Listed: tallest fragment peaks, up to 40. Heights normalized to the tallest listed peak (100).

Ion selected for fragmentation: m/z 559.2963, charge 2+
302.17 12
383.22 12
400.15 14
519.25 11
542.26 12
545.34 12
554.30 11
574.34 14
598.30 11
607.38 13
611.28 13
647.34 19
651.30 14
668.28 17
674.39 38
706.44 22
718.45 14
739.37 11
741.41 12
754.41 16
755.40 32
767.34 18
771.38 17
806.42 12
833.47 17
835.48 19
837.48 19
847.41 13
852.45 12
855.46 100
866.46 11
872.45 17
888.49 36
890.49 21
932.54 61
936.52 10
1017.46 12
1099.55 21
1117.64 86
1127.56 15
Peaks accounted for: 554.30 (y(4)), 754.41 (y(6)), 837.48 (y(7)-H2O), 855.46 (y(7)), 936.52 (b(8))
Best match: YVTSLLKMY
Confidence: near certain, 99%
Mods: none
Error: -9.7 ppm
Share of listed intensity explained: 18%
Bonds covered: 4 of 8
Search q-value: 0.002
Protein: Tubulin monoglutamylase TTLL4 (TTLL4, Q14679)
Organism: Homo sapiens
Measured neutral mass: 1116.578 Da
Order not fixed by the main ion series: Y1-V2, S4-L5, L6-M8

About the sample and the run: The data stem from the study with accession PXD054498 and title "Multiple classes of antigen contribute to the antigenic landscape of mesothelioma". The sample was obtained from Homo sapiens. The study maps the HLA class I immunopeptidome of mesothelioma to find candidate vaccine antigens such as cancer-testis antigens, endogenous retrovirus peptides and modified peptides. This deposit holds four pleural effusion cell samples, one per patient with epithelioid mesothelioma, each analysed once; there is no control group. Pleural effusion cells lysed; HLA class I complexes immunoprecipitated with W6/32 on Protein A resin, eluted with 10% acetic acid, filtered through a 5 kDa cutoff; Evosep One Whisper 20 SPD, timsTOF Pro 2 DDA with iRT peptides. Sample conditions: material: pleural effusion cells; clinical group: epithelioid malignant pleural mesothelioma; extract: HLA class I peptides (W6/32 immunoprecipitation). The peptides under study were measured in the absence of a protease digestion step. Mass spectrometer used: Bruker Daltonics timsTOF series.